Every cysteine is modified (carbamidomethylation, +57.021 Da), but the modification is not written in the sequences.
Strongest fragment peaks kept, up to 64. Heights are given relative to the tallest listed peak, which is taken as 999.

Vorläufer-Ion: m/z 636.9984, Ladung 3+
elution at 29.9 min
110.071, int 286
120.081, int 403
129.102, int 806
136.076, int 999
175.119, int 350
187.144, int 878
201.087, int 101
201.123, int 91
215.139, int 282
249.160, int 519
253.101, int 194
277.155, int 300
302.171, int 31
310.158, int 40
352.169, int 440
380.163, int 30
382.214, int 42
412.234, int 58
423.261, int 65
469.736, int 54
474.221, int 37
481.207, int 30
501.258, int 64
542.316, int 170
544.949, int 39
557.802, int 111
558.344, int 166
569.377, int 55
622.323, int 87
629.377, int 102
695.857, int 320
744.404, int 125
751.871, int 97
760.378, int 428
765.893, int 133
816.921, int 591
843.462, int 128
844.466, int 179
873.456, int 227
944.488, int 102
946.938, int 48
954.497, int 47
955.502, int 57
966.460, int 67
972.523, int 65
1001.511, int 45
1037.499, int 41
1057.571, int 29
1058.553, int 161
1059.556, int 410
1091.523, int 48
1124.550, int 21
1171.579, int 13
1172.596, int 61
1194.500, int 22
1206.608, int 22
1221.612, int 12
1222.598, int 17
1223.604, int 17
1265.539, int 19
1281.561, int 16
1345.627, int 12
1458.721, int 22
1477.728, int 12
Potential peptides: {"YLIEFELKESDNPRR": "very high, 99%"}
Modified residues: none
Chemical formula: C85H133N23O27
Theoretical neutral mass: 1907.9741 Da
Bonds covered: 9 of 14
Source protein: GTPase-activating protein and VPS9 domain-containing protein 1 (GAPVD1, Q14C86)
Protein positions: 155-169
Organism: Homo sapiens
Observed mass: 1907.973 Da
Order taken from the database: K8-D11, N12-R14
Labelled peaks: {"136.076": "Y immonium", "816.921": "y13²⁺", "249.160": "a2", "760.378": "y12²⁺", "120.081": "F immonium", "175.119": "y1", "695.857": "y11²⁺", "277.155": "b2", "873.456": "y14²⁺", "542.316": "y4", "557.802": "y9²⁺", "751.871": "y12-NH3²⁺", "622.323": "y10²⁺", "501.258": "y8²⁺", "1001.511": "y8", "544.949": "y13³⁺"}

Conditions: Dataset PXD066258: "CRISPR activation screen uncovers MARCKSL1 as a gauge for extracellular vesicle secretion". Taxon: Homo sapiens. Digest: trypsin. Acquired with HCD fragmentation.